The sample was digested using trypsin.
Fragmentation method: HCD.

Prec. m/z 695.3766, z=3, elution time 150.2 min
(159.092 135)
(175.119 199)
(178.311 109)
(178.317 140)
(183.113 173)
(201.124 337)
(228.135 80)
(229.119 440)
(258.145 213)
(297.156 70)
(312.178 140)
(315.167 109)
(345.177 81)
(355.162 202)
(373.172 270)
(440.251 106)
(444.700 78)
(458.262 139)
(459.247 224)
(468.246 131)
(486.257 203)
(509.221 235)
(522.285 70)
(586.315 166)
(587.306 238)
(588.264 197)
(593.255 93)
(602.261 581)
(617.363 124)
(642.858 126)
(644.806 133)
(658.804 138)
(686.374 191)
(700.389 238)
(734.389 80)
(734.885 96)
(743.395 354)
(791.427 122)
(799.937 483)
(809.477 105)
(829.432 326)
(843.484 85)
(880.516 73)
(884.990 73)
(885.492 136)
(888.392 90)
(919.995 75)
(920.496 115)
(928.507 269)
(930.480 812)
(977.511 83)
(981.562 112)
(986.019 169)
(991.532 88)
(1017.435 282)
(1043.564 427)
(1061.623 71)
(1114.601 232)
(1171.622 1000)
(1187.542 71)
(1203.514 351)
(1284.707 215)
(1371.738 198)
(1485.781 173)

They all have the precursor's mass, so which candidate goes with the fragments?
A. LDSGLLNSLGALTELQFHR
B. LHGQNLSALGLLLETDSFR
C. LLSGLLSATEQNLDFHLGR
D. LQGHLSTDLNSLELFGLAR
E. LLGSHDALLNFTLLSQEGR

A: LDSGLLNSLGALTELQFHR. Matched b and y ions: 25 for A, 3 for B, 3 for C, 3 for D and 3 for E.

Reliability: 99%
Interpreted peaks: {"y1": 175.119, "a2": 201.124, "internal-LN": 228.135, "b2": 229.119, "internal-SGL": 258.145, "internal-LNS-H2O": 297.156, "y2": 312.178, "internal-LNS": 315.167, "a4": 345.177, "b4-H2O": 355.162, "b4": 373.172, "a5": 458.262, "y3": 459.247, "b5-H2O": 468.246, "b5": 486.257, "y8++": 522.285, "y10++": 586.315, "y4": 587.306, "y11++": 642.858, "y12++": 686.374, "y5": 700.389, "y13-H2O++": 734.389, "y13-NH3++": 734.885, "y13++": 743.395, "y14-NH3++": 791.427, "y14++": 799.937, "y6": 829.432, "y16++": 884.990, "y16++ M+1": 885.492, "y17-NH3++": 919.995, "y17-NH3++ M+1": 920.496, "y17++": 928.507, "y7": 930.480, "y18-NH3++": 977.511, "y18++": 986.019, "y8": 1043.564, "y9": 1114.601, "y10": 1171.622, "y11": 1284.707, "y12": 1371.738, "y13": 1485.781}